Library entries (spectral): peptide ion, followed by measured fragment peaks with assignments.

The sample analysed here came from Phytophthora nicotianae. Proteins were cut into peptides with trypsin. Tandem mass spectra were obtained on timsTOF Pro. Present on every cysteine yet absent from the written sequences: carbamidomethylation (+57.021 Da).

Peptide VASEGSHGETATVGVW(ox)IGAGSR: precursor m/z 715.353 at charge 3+
379.133 3
447.234 32 y_5
506.236 3
520.219 4
555.248 15 b_12-H2O(2+)
560.319 39 y_6
564.257 3 b_12(2+)
568.283 4
573.346 3
576.293 3
605.295 3
613.796 3 b_13(2+)
633.307 6 b_14-H2O(2+)
642.305 4 b_14(2+)
642.800 8
670.364 6
682.816 3 b_15-H2O(2+)
692.844 5
709.682 6 prec-NH3(3+)
713.442 3
727.355 11
744.383 100 y_7-H2O
744.469 3
746.385 5
762.392 85 y_7
793.366 4
803.445 3
808.396 4
826.384 3
843.466 3 y_8-H2O
854.365 8 b_9
861.466 14 y_8
900.469 3 y_9-H2O
904.381 3
918.481 53 y_9
939.404 3
955.411 10 b_10
959.369 3
999.521 3
1006.399 3
1008.424 4
1017.543 11 y_10
1022.992 10 y_21(2+)
1026.451 5 b_11
1028.447 19
1039.591 3
1082.491 3
1109.485 13 b_12-H2O
1118.586 7 y_11
1120.609 3
1127.504 15 b_12
1183.544 10
1186.510 4
1205.537 3
1208.551 12 b_13-H2O
1226.574 4 b_13
1283.585 16 b_14
1365.693 4
1382.667 19 b_15
1412.713 3
1429.724 92
1713.682 3
1973.945 15 y_20
2027.135 4
How sure: good, 90%